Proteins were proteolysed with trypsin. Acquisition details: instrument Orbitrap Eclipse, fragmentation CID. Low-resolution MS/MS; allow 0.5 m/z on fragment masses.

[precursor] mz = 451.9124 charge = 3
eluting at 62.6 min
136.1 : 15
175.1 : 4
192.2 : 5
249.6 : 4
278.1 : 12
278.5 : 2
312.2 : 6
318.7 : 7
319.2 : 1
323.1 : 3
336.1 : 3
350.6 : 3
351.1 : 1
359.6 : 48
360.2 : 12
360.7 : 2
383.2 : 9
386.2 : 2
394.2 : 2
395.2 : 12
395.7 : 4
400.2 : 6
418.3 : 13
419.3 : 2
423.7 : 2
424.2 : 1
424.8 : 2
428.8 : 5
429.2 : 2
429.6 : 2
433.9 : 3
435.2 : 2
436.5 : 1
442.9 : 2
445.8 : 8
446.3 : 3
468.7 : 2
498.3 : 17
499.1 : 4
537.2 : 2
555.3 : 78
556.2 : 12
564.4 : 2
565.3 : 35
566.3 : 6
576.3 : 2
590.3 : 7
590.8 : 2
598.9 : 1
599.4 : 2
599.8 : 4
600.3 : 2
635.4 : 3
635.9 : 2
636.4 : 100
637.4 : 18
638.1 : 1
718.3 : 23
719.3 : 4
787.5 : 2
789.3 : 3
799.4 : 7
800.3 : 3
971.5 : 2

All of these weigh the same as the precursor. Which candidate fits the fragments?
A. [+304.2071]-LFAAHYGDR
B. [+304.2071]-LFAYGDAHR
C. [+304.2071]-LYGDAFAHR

Choice B ([+304.2071]-LFAYGDAHR). The b and y ions that match come to 10 for A, 19 for B and 9 for C.

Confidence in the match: 0.99
Labelled peaks: Imm-Y 136.1, y1 175.1, y3^2+ 192.2, y4^2+ 249.6, y5^2+ 278.1, y2 312.2, y6^2+ 359.6, y3 383.2, y7^2+ 395.2, b4^2+ 400.2, b1 418.3, b1 isotope 419.3, b5^2+ 428.8, y4 498.3, y4 isotope 499.1, y5 555.3, y5 isotope 556.2, b2 565.3, b2 isotope 566.3, b8^2+ 590.3, b3 636.4, b3 isotope 637.4, y6 718.3, y6 isotope 719.3, y7 789.3, b4 799.4, b4 isotope 800.3, b6 971.5